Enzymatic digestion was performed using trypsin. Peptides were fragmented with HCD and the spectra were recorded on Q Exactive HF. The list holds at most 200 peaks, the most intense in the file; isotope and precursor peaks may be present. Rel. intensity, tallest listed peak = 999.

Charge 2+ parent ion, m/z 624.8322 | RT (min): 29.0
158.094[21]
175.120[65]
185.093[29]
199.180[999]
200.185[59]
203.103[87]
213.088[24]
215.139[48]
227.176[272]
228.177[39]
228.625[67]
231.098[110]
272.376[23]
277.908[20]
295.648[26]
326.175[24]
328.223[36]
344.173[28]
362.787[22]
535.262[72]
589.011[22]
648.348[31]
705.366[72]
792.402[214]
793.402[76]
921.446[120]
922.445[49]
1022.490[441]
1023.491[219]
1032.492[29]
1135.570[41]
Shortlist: {"IITESGLSSWR": 0.99}
Formula: C55H89N15O18
Theoretical neutral mass: 1247.6510 Da
Mass error: -0.9 ppm
Explained intensity: 92%
Observed mass: 1247.650 Da
Stretches of unproven order: S8-W10
Interpreted peaks:
158.094: y1-NH3
175.120: y1
199.180: a2
200.185: a2 13C
203.103: TE-CO internal
213.088: TE-H2O internal
215.139: IT internal
227.176: b2
228.177: b2 13C
231.098: TE internal
328.223: b3
344.173: y2-NH3
535.262: y4
648.348: y5
705.366: y6
792.402: y7
793.402: y7 13C
921.446: y8
922.445: y8 13C
1022.490: y9
1023.491: y9 13C
1135.570: y10